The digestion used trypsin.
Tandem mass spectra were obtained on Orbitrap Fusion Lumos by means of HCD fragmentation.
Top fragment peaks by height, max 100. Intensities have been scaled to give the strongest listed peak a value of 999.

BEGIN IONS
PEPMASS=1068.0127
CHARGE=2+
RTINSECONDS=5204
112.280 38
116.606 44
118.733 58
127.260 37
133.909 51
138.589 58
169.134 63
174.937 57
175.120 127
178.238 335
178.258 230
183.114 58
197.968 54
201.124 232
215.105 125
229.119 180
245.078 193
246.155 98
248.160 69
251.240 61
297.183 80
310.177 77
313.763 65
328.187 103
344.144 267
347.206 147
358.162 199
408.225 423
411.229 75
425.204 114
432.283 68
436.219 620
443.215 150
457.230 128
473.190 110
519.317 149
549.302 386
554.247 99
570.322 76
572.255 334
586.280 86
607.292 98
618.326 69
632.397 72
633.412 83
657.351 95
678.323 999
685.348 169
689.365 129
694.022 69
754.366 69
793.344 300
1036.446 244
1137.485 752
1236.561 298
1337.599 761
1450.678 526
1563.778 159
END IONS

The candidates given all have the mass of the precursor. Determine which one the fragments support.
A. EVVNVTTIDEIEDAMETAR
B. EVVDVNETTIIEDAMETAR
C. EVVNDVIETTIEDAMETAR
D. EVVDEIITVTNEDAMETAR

Best fit: D

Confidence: 99%
Fragment annotation:
175.120	y1
201.124	a2
215.105	int VD
229.119	b2
245.078	int DE
246.155	y2
310.177	b3-H2O
328.187	b3
344.144	int VDE
347.206	y3
358.162	int DEI
425.204	b4-H2O
443.215	b4
457.230	int VDEI
554.247	b5-H2O
572.255	b5
607.292	y5
657.351	a6
678.323	y6
685.348	b6
793.344	y7
1036.446	y9
1137.485	y10
1236.561	y11
1337.599	y12
1450.678	y13
1563.778	y14